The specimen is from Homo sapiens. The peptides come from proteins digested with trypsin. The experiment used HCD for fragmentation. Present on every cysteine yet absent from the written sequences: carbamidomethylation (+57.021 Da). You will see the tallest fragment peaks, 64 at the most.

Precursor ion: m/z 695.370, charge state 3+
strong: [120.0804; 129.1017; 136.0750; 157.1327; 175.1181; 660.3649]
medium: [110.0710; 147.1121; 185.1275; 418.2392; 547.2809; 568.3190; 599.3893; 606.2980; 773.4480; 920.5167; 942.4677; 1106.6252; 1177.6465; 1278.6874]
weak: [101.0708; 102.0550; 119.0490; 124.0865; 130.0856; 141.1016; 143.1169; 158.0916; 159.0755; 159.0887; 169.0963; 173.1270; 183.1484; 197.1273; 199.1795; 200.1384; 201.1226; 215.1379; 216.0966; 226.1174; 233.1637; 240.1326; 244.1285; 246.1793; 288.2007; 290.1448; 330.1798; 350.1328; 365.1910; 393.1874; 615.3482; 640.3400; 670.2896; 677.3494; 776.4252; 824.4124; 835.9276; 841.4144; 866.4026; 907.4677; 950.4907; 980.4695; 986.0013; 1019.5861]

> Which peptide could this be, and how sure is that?
LASGSFDKTASVFLLEKDR [0.99]

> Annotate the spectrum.
102.06 [imm. E]; 120.08 [imm. F]; 157.13 [a2]; 158.09 [y1-NH3]; 159.08 [AS internal]; 175.12 [y1]; 185.13 [b2]; 216.10 [ASG internal]; 244.13 [DK internal]; 290.14 [y2]; 350.13 [SFD internal]; 418.24 [y3]; 547.28 [y4]; 660.36 [y5]; 773.45 [y6]; 920.52 [y7]; 950.49 [y17^2+]; 986.00 [y18^2+]; 1019.59 [y8]; 1106.63 [y9]; 1177.65 [y10]